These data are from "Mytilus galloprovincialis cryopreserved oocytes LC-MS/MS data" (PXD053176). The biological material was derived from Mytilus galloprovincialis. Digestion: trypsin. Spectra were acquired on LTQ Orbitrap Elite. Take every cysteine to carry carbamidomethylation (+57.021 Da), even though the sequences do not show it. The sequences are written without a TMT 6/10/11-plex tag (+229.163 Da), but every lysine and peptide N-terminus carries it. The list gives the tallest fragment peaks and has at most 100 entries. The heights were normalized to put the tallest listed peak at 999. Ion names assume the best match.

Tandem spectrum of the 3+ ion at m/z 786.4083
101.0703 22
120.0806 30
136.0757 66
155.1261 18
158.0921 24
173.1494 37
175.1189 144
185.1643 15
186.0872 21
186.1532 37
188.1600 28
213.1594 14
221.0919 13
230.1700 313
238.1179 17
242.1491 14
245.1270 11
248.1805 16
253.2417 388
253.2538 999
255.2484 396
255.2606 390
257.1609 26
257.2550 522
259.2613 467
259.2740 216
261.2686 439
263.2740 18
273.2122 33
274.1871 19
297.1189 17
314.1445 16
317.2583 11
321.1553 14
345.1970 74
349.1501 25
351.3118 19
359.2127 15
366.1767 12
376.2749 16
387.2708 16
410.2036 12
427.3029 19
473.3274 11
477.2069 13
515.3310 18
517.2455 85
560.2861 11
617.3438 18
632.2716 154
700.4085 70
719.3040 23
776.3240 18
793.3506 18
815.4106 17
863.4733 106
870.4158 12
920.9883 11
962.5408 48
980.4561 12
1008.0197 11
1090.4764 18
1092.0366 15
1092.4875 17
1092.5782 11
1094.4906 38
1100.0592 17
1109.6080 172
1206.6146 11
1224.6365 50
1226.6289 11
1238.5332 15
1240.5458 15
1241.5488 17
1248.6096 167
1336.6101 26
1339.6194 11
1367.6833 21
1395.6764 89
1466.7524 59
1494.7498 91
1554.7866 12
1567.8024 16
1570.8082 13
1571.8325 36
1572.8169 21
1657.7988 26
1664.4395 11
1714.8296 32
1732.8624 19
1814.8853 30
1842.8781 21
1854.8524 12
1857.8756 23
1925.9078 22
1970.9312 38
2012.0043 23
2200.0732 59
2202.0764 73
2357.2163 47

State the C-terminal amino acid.
R (arginine).

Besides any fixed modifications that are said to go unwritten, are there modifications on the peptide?
No, nothing to report.

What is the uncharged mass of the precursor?
The value is 2356.203 Da, the product of (m/z − 1.00728) and 3.

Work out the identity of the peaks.
175.12 → y1 +R
274.19 → y2 +V
387.27 → y3 +L
515.33 → y4 +Q
700.41 → y6 +GQ
863.47 → y7 +Y
962.54 → y8 +V
1109.61 → y9 +F
1224.64 → y10 +D
920.99 → y14++
345.20 → b1 +D
517.25 → b3 +GD
632.27 → b4 +D
719.30 → b5 +S
776.32 → b6 +G
1248.61 → b8 +KD
1395.68 → b9 +F
1494.75 → b10 +V
1657.80 → b11 +Y
1714.83 → b12 +G
1842.88 → b13 +Q
1970.93 → b14 +Q
158.09 → y1-NH3
257.16 → y2-NH3
1092.58 → y9-NH3
1206.61 → y10-H2O
1367.68 → a9
1466.75 → a10
1814.89 → a13
2357.22 → precursor
314.14 → internal-GQQ
349.15 → internal-YGQ
410.20 → internal-FVY
477.21 → internal-YGQQ
617.34 → internal-DSGK
101.07 → Q immonium
120.08 → F immonium
136.08 → Y immonium
230.17 → cleaved tag

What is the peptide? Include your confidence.
DGDDSGKDFVYGQQLVR (firm, 99%)